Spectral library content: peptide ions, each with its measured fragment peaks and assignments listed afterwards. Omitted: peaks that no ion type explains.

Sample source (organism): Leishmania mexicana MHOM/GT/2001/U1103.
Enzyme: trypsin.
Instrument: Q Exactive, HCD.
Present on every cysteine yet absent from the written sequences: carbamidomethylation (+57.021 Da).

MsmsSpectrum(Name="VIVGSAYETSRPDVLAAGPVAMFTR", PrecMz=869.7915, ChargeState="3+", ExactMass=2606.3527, mz=[185.165,197.129,213.087,213.159,226.118,244.130,259.141,297.156,315.166,325.187,406.209,423.237,554.278,625.312,821.433,878.454,894.974,895.481,949.488,959.498,1020.527,1041.026,1076.546,1120.068,1133.617,1139.575,1148.576,1198.111,1198.610,1232.681,1375.685,1444.766], intensity=[100,3,7,64,12,3,6,10,6,6,3,3,6,15,23,31,3,5,22,7,20,11,7,6,12,3,21,24,39,21,7,27], annotation=["a2","internal PV","internal PD","b2","internal AGP","internal VGS","y2-NH3","internal AAGP","internal VGSA","internal AGPV","y3-NH3","y3","y4","y5","y7","y8","y17++","y17++ 13C","y9","y18++","y10","y19++","y20++","y21++","y11","y22-H2O++","y22++","y23++","y23++ 13C","y12","b13","y14"])
Confidence: very high, 99%